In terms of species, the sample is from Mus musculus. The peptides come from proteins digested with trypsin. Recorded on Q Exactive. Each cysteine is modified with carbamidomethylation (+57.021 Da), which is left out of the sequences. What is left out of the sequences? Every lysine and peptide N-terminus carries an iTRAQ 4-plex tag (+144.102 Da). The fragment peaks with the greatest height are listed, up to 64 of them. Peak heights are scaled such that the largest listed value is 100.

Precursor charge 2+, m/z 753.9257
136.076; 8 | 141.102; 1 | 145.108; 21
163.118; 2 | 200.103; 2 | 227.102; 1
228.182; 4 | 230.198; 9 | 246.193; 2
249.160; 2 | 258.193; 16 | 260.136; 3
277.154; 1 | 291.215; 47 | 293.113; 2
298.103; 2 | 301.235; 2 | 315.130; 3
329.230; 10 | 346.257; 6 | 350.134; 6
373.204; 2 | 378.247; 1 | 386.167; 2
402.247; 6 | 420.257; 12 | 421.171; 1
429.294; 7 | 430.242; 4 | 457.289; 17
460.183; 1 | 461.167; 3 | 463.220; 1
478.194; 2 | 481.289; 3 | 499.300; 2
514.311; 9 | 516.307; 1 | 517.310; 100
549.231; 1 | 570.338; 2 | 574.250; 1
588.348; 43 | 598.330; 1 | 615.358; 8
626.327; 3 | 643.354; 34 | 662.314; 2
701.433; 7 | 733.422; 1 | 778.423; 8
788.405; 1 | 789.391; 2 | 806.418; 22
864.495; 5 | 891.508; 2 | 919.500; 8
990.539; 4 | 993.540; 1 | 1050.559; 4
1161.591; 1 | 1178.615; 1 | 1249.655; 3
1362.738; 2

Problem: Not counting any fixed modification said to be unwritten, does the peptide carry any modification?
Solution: No, none.

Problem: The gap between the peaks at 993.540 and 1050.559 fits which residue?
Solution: Between the peaks lies a gap of 57.019, matching glycine (G), for which the residue mass is 57.021.

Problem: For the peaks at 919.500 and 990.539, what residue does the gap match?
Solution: It works out to 71.039, which fits alanine (A) (residue mass 71.037).

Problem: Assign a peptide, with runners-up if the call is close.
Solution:
1) LAQGEYIAPEK: high

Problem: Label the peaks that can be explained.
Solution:
136.076 immonium Y
145.108 tag ion
200.103 internal-AQ
227.102 internal-PE
230.198 a1
249.160 internal-YI-CO
258.193 b1
277.154 internal-YI
291.215 y1
293.113 internal-EY
301.235 a2
315.130 internal-QGE
329.230 b2
350.134 internal-GEY
386.167 internal-AQGE
402.247 y2-H2O
420.257 y2
429.294 a3
457.289 b3
463.220 internal-GEYI
478.194 internal-QGEY
499.300 y3-H2O
514.311 b4
517.310 y3
570.338 y4-H2O
588.348 y4
615.358 a5
626.327 b5-NH3
643.354 b5
701.433 y5
778.423 a6
788.405 b6-H2O
789.391 b6-NH3
806.418 b6
864.495 y6
891.508 a7
919.500 b7
990.539 b8
993.540 y7
1050.559 y8
1161.591 y9-NH3
1178.615 y9
1249.655 y10